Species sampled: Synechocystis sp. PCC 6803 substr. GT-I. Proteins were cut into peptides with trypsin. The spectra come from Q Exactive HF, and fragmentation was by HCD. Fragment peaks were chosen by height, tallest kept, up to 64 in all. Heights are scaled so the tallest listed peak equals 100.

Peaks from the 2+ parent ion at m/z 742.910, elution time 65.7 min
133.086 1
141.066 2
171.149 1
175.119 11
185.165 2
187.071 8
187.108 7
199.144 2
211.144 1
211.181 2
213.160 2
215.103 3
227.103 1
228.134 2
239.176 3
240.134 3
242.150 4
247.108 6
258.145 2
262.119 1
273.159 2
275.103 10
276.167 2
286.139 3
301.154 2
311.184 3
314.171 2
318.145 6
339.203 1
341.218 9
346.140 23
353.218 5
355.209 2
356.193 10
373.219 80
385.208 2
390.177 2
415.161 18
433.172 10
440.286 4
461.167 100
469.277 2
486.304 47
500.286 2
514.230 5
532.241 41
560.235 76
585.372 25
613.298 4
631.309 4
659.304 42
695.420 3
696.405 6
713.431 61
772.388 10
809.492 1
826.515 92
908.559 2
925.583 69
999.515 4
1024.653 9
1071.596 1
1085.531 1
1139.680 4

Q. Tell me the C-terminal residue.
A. Arginine, symbol R.

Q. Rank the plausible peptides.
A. [Gln->pyro-Glu]-QYADVVIQVLPTR
Conf.: firm

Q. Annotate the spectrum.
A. [(175.12, "y1"), (276.17, "y2"), (373.22, "y3"), (486.30, "y4"), (585.37, "y5"), (713.43, "y6"), (826.52, "y7"), (925.58, "y8"), (1024.65, "y9"), (1139.68, "y10"), (275.10, "b2"), (346.14, "b3"), (461.17, "b4"), (560.24, "b5"), (659.30, "b6"), (772.39, "b7"), (999.52, "b9"), (355.21, "y3-H2O"), (356.19, "y3-NH3"), (469.28, "y4-NH3"), (695.42, "y6-H2O"), (696.41, "y6-NH3"), (809.49, "y7-NH3"), (908.56, "y8-NH3"), (247.11, "a2"), (318.15, "a3"), (433.17, "a4"), (532.24, "a5"), (631.31, "a6"), (171.15, "internal-VV-CO"), (185.17, "internal-VI-CO"), (187.07, "internal-AD"), (187.11, "internal-DV-CO"), (199.14, "internal-VV"), (211.14, "internal-LP"), (213.16, "internal-VI"), (215.10, "internal-DV"), (228.13, "internal-QV"), (242.15, "internal-IQ"), (286.14, "internal-ADV"), (314.17, "internal-DVV"), (341.22, "internal-VIQ"), (385.21, "internal-ADVV"), (440.29, "internal-VVIQ")]

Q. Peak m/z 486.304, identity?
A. The peak at m/z 486.304 comes from y4, that is, the last 4 residues (LPTR), charge 1+.